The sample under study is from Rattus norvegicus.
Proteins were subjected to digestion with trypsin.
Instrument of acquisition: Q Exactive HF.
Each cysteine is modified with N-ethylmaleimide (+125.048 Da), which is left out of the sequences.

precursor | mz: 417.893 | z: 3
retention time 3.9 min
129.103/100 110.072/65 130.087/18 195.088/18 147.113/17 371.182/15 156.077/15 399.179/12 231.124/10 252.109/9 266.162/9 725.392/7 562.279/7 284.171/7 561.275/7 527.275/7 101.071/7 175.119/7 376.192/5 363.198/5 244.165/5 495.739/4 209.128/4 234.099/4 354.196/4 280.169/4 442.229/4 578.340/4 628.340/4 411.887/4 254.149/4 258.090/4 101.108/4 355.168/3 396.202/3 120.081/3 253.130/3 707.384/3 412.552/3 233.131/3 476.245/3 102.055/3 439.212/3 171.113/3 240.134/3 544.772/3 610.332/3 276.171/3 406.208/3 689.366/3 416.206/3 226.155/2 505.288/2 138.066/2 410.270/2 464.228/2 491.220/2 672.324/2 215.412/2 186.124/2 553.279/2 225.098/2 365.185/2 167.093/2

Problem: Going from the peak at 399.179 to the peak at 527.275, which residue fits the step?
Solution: Measured gap 128.096 versus residue mass 128.095: a match to lysine (K).

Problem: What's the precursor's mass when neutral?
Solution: 1250.657 Da [(m/z − 1.00728) × 3].

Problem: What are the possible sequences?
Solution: HGGFKPTDKHK
Reliability: 0.99

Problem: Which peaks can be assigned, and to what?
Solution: 129.103 [y1-18], 110.072 [Imm-H], 130.087 [y1-17], 195.088 [b2], 147.113 [y1], 371.182 [a4], 399.179 [b4], 252.109 [b3], 266.162 [y2-18], 725.392 [y6], 284.171 [y2], 527.275 [b5], 363.198 [y6^2+], 234.099 [b3-18], 354.196 [y6-18^2+], 442.229 [int. KPTD], 628.340 [y5], 411.887 [precursor-18^3+], 101.108 [Imm-K], 120.081 [Imm-F], 707.384 [y6-18], 544.772 [b10-17^2+], 610.332 [y5-18], 276.171 [int. FK], 226.155 [int. KP], 553.279 [b10^2+], 167.093 [a2]

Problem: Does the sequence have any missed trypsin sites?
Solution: No cut occurred after K9, so the count is 1.